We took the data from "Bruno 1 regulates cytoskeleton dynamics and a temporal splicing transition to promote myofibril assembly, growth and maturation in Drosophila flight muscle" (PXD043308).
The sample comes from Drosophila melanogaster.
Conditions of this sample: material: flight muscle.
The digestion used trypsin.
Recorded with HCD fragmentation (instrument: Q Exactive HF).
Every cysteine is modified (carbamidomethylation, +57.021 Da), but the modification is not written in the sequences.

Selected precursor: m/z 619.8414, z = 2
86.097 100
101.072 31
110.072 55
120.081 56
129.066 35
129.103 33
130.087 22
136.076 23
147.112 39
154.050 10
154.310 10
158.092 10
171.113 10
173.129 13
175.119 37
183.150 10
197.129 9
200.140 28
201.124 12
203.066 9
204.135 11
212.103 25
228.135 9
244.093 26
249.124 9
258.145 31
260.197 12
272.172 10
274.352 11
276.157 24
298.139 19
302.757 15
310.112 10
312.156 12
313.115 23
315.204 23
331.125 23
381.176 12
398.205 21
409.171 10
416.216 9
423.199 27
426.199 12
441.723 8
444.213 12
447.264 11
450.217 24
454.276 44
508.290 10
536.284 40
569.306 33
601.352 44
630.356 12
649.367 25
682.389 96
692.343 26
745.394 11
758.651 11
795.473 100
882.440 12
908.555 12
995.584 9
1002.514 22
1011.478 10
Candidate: GADSLILDGHIK
Probability correct: 99%
Modifications: none
Chemical formula: C54H91N15O18
Calculated monoisotopic mass: 1237.6667 Da
Intensity explained: 53%
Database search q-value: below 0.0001
Observed mass: 1237.668 Da
Fragment annotation: 86.097: imm(L/I), 101.072: a2, 110.072: imm(H), 129.066: b2, 129.103: y1-18, 130.087: y1-17, 147.112: y1, 173.129: int(SL-28), 201.124: int(SL), 203.066: int(DS), 244.093: b3, 260.197: y2, 310.112: int(DGH), 313.115: b4-18, 331.125: b4, 416.216: a5, 423.199: int(LDGH), 426.199: b5-18, 444.213: b5, 454.276: y4, 569.306: y5, 682.389: y6, 795.473: y7, 908.555: y8, 995.584: y9